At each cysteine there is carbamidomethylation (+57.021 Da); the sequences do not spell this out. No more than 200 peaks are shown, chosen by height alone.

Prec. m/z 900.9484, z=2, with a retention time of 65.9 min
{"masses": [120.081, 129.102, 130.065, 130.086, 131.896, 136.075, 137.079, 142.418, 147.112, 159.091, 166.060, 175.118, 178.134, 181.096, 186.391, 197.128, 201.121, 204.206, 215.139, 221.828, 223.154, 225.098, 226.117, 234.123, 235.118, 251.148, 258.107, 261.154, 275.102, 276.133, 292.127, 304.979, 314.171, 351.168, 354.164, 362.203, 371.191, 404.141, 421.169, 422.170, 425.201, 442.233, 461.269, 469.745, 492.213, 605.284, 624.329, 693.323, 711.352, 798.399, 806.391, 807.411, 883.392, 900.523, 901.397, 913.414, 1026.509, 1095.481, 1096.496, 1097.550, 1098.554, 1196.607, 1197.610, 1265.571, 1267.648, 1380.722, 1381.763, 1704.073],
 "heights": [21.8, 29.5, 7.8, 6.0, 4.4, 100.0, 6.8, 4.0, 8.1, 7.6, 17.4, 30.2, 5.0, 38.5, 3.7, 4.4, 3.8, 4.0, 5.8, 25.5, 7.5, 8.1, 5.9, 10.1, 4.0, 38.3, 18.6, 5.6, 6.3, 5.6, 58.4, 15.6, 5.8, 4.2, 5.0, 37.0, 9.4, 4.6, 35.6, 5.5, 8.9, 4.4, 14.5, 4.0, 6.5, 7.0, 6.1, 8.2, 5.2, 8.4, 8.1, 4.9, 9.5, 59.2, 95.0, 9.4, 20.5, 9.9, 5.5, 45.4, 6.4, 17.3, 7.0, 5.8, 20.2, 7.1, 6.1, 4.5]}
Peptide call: YQELAVALDSSYVTNK (99%)
Theoretical neutral mass: 1799.8941 Da | Precursor mass error: -6.6 ppm | Explained intensity: 50%
What each peak is:
y1+	147.11
y2+	261.15
y3+	362.20
y4+	461.27
y5+	624.33
y6+	711.35
y7+	798.40
y8+	913.41
y9+	1026.51
y10+	1097.55
y11+	1196.61
y12+	1267.65
y13+	1380.72
b2+	292.13
b3+	421.17
b5+	605.28
y1-H2O+	129.10
y1-NH3+	130.09
b2-NH3+	275.10
b3-NH3+	404.14
int(VT)	201.12
int(QE)	258.11
int(ELA)	314.17
int(QEL)	371.19
imm(Y)	136.08
imm(Y) isotope	137.08
b3+ isotope	422.17
y10+ isotope	1098.55
y11+ isotope	1197.61

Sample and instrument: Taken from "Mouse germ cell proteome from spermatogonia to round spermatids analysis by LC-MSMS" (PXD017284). The sample under study is from Mus musculus. Experimental condition: material: male germ cells; fraction: fraction 2. Cleaved with trypsin. The measurements used Q Exactive HF as the mass spectrometer and HCD for fragmentation.